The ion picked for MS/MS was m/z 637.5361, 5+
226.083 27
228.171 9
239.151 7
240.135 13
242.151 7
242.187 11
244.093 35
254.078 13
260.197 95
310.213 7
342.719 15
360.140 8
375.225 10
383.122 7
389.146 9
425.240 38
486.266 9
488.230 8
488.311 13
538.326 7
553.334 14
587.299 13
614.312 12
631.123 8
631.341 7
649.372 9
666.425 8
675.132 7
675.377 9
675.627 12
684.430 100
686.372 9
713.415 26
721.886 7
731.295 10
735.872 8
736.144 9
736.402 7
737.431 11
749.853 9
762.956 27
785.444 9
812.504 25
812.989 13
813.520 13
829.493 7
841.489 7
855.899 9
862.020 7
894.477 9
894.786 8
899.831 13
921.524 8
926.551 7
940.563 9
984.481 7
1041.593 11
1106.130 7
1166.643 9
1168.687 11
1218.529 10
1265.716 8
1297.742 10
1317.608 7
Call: NEGGESDWVKTEEVVVKEDLQKPVLDLK (prob. 99%)
Modifications: none | Molecular formula: C140H227N35O49 | Matched intensity: 60% | Backbone bonds with an ion: 14 of 27 | Measured neutral mass: 3182.644 Da
Peaks accounted for:
b2-18	226.083
internal VK	228.171
internal LQ	242.151
y2-18	242.187
b2	244.093
y2	260.197
internal PVL	310.213
y6^2	342.719
internal TEE	360.140
y3	375.225
internal SDW	389.146
internal PVLD	425.240
y4	488.311
internal PVLDL	538.326
y11^2	649.372
y6-18	666.425
y6	684.430
y12^2	713.415
y19^3	737.431
y13^2	762.956
y15^2	862.020
y23^3	899.831
y16^2	926.551
y18^2	1041.593
y10	1168.687
y11	1297.742

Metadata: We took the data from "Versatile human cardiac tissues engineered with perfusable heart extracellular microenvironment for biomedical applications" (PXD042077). The sample was prepared from Sus scrofa domesticus. Sample details: material: decellularized heart extracellular matrix hydrogel. The peptides come from proteins digested with trypsin. Tandem mass spectra were obtained on Q Exactive HF by means of HCD fragmentation.